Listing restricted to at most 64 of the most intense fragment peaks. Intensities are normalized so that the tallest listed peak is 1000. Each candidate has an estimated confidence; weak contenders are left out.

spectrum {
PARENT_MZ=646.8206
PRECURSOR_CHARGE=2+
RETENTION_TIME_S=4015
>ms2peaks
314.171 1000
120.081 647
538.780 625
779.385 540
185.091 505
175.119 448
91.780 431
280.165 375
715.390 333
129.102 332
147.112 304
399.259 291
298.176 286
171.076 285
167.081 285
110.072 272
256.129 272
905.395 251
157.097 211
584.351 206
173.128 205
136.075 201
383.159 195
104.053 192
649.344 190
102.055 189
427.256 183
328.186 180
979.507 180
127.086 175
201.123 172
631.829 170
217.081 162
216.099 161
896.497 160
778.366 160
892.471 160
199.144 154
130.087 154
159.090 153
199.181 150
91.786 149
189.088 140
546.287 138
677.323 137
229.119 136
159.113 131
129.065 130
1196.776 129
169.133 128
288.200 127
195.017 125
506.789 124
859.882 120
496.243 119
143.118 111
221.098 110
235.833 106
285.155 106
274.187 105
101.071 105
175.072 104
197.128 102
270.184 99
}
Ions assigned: 175.119: y1+ +R, 274.187: y2+ +V, 779.385: y7+, 892.471: y8+ +I, 979.507: y9+ +S, 538.780: y10++ +P, 217.081: b2+ +TD, 584.351: y6-CH4SO+, 715.390: y7-CH4SO+, 383.159: b4-H2O+, 496.243: b5-H2O+, 189.088: a2+, 104.053: imm. M
Putative IDs:
#1 TDPSIMGGM(+15.99)IVR (possible)
#2 TDPSIM(+15.99)GGMIVR (possible)
Measured neutral mass: 1291.627 Da

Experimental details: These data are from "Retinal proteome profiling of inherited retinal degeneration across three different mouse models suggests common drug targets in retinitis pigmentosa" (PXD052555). Material from Mus musculus was analysed. Sample details: material: retina; genotype: wild type; health: healthy; time: postnatal day 38; setting: dark rearing to postnatal day 28, then cyclic light rearing for 9 days; sex: female. The sample was digested using trypsin. Peptides were fragmented with HCD and the spectra were recorded on Q Exactive.